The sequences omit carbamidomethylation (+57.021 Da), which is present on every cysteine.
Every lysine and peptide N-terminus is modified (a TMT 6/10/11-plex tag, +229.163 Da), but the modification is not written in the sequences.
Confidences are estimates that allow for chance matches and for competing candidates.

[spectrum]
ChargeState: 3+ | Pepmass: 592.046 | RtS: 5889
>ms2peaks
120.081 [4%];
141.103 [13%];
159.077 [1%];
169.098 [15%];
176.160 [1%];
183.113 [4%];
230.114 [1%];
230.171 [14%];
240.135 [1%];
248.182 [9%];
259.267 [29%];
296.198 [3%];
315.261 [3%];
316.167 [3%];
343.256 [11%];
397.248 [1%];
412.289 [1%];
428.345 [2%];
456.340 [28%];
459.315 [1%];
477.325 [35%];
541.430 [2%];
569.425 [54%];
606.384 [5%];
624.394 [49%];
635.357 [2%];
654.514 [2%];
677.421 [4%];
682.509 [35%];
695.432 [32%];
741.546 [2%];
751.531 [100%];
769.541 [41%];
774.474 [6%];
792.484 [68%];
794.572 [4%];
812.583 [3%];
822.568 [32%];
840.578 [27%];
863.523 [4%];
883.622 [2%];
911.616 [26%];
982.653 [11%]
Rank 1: LILLSAAAPAFTK
Probability: 99%
Protein: AB hydrolase superfamily protein YisY (yisY, O06734)
Location: 117-129
Protein's organism: Bacillus subtilis
Residues the ladder does not order: T12-K13
Fragment annotation: {"477.325": "y2", "624.394": "y3", "695.432": "y4", "792.484": "y5", "863.523": "y6", "343.256": "b1", "456.340": "b2", "569.425": "b3", "682.509": "b4", "769.541": "b5", "840.578": "b6", "911.616": "b7", "982.653": "b8", "459.315": "y2-18", "606.384": "y3-18", "677.421": "y4-18", "774.474": "y5-18", "751.531": "b5-18", "822.568": "b6-18", "315.261": "a1", "428.345": "a2", "541.430": "a3", "654.514": "a4", "741.546": "a5", "812.583": "a6", "883.622": "a7", "141.103": "internal-AP-28", "159.077": "internal-SA", "169.098": "internal-AP", "230.114": "internal-SAA", "240.135": "internal-AAP", "316.167": "internal-PAF", "120.081": "F immonium", "230.171": "intact tag"}

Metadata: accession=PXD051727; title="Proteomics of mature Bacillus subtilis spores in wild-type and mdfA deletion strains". The sample derives from Bacillus subtilis PY79. Sample details: strain: PY79; material: mature spores; extract: high pH reversed-phase peptide fraction; fraction: 8. The peptides result from digestion with trypsin. The instrument was Orbitrap Fusion.